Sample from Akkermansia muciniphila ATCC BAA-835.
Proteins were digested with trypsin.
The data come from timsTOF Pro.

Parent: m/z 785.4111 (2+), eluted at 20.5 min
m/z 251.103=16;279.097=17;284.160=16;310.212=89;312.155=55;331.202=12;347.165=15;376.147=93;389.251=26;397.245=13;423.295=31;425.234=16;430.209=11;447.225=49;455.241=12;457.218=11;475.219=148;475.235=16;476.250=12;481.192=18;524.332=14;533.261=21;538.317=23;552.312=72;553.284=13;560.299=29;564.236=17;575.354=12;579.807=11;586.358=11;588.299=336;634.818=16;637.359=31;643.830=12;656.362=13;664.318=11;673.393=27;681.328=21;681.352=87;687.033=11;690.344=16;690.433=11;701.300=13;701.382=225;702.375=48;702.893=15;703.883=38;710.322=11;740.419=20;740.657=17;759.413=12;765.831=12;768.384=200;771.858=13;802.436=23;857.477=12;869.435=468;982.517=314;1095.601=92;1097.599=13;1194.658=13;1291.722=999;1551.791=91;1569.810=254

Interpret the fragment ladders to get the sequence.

With a charge of 2+, the precursor at m/z 785.4111 amounts to 1568.808 Da as a neutral molecule.

y series, read from the C-terminus, beginning at water plus a proton (19.018):
y 389.251: +370.233 = an unassigned stretch
y 552.312: +163.061 = Y
y 681.352: +129.040 = E
y 768.384: +87.032 = S
y 869.435: +101.051 = T
y 982.517: +113.082 = L/I
y 1095.601: +113.084 = L/I
y 1194.658: +99.057 = V
y 1291.722: +97.064 = P
From the last y ion to the intact peptide (MH+): 278.09 = a gap that fits D + Y, or F + M, or M + M(+15.99) (order open)

b series | from N-terminus | start H+ (1.007):
b2 279.097: +278.090 = a gap that fits D + Y, or F + M, or M + M(+15.99) (order open)
b3 376.147: +97.050 = P
b4 475.219: +99.072 = V
b5 588.299: +113.080 = L/I
b6 701.382: +113.083 = L/I
b7 802.436: +101.054 = T

The steps fix <278.090>PVLLTSEY<370.233>, where a mass stands for residues that they leave open. L = Leu or Ile.

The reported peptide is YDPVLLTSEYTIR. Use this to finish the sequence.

YD accounts for the 278.090 gap (calc. 278.090).
TIR accounts for the 370.233 gap (calc. 370.233).
The peptide's calculated mass is 1568.809 Da.

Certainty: almost certain, 99%
Assigned peaks: y_3 at 389.251; y_4 at 552.312; y_5 at 681.352; y_6 at 768.384; y_7 at 869.435; y_8 at 982.517; y_9 at 1095.601; y_10 at 1194.658; y_11 at 1291.722; y_12^2 at 703.883; b_2 at 279.097; b_3 at 376.147; b_4 at 475.219; b_5 at 588.299; b_6 at 701.382; b_7 at 802.436; y_5-NH3 at 664.318; y_11-H2O^2 at 637.359; a_2 at 251.103; a_4 at 447.225; a_6 at 673.393; p at 1569.810; internal PVL at 310.212; internal DPV at 312.155; internal PVLL at 423.295; internal TSEY at 481.192